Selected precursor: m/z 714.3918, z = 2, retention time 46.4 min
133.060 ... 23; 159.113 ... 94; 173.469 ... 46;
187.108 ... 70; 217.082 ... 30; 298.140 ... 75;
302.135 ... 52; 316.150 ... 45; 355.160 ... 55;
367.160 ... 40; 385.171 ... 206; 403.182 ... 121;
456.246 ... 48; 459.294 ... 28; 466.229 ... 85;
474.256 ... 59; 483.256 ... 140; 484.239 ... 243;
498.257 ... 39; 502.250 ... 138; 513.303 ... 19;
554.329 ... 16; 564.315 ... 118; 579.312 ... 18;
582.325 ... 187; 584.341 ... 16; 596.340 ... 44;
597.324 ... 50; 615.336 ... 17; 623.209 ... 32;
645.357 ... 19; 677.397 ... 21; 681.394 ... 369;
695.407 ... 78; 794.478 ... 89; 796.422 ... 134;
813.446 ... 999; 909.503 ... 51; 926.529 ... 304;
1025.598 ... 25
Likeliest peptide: SVDTVIPAGEKVVN
Probability: 0.99
Chemical formula: C62H106N16O22 | Calculated mass: 1426.7668 Da | Precursor error: +1.6 ppm | Share of listed intensity explained: 75% | Bonds covered: 8 of 13 | Species: Homo sapiens | Residues the ladder does not order: S1-V2, P7-A8, G9-E10, K11-V13
Labelled peaks:
  133.060 y1
  459.294 y4
  645.357 y6
  813.446 y8
  926.529 y9
  1025.598 y10
  513.303 y10^2
  187.108 b2
  302.135 b3
  403.182 b4
  502.250 b5
  615.336 b6
  796.422 y8-NH3
  909.503 y9-NH3
  385.171 b4-H2O
  484.239 b5-H2O
  597.324 b6-H2O
  159.113 a2
  474.256 a5
  217.082 internal DT
  298.140 internal VDT-H2O
  316.150 internal VDT
  355.160 internal PAGE
  483.256 internal PAGEK
  582.325 internal PAGEKV

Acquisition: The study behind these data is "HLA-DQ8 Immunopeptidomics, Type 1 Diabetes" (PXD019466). Source species: Homo sapiens. Peptides presented by HLA-DQ8 were immunopurified from one EBV-transformed B lymphoblastoid cell line to identify linear, spliced and modified peptides. The design is a single sample split into HPLC fractions, with no comparison between conditions. Cells lysed, HLA-DQ purified with anti-DQ antibody (SPV-L3), peptides eluted with acetic acid, RP-HPLC fractionated, concatenated fractions analysed by nanoLC on Orbitrap Fusion, data-dependent acquisition. Experimental condition: material: B lymphoblastoid cells (EBV-transformed), HLA-DQ8 immunopurified peptides; extract: anti-HLA-DQ immunoaffinity, acid elution. Enzyme field: none; sample not digested. The experiment used Orbitrap Fusion as its mass spectrometer.